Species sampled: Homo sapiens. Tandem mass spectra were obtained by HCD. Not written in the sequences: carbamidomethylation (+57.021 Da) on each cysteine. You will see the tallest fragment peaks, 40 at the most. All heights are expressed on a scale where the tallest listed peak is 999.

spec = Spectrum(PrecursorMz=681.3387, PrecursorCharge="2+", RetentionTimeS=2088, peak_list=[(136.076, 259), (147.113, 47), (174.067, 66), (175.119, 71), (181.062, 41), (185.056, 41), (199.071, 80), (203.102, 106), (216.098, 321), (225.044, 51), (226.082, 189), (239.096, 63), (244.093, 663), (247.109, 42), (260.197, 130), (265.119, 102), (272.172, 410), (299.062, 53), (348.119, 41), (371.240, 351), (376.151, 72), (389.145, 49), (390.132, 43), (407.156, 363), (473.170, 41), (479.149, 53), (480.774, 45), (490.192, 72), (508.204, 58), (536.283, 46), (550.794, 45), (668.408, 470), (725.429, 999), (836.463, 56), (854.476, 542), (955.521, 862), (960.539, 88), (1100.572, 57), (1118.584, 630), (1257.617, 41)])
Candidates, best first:
1) NEYTEGPTVVPR - 99%
Elemental formula: C59H92N16O21
Theoretical neutral mass: 1360.6623 Da
Precursor mass error: +0.4 ppm
Intensity explained: 86%
Bond coverage: 8 of 11
Taxon: Homo sapiens
Order not fixed by the main ion series: N1-E2, P7-V9
Peak identities: {"immonium Y": 136.076, "y1+": 175.119, "a2+": 216.098, "b2-H2O+": 226.082, "b2+": 244.093, "YT-H2O internal": 247.109, "YT internal": 265.119, "y2+": 272.172, "y3+": 371.240, "b3-H2O+": 389.145, "b3-NH3+": 390.132, "b3+": 407.156, "b4-H2O+": 490.192, "b4+": 508.204, "y10-H2O++": 550.794, "y6+": 668.408, "y7+": 725.429, "y8-H2O+": 836.463, "y8+": 854.476, "y9+": 955.521, "y10-H2O+": 1100.572, "y10+": 1118.584}